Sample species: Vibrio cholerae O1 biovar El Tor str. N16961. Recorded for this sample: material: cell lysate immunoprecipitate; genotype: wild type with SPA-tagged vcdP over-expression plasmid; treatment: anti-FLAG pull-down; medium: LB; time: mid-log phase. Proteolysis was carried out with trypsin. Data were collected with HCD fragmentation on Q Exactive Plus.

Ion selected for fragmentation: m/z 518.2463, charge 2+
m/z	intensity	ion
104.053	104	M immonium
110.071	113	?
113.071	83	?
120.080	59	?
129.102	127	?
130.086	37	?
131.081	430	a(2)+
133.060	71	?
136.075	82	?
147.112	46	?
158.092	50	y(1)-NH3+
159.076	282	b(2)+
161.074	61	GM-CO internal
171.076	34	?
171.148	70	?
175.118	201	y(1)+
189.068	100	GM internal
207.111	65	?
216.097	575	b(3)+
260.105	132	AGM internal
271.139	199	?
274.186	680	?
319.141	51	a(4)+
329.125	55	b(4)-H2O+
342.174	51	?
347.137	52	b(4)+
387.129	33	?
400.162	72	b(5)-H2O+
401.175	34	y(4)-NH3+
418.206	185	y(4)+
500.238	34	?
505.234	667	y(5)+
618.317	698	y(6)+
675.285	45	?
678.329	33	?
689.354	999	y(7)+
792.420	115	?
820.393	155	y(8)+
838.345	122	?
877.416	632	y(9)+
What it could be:
1) SAGMALSGGER	99%
Modifications: none; Elemental formula: C40H70N14O16S; Calculated mass: 1034.4815 Da; Error: -3.3 ppm; Protein: Lipopolysaccharide export system ATP-binding protein LptB (VC_2528, H9L4Q7); Location: 133-143; Species: Vibrio cholerae; Precursor neutral mass: 1034.478 Da; Residues the ladder does not order: S1-A2, G8-E10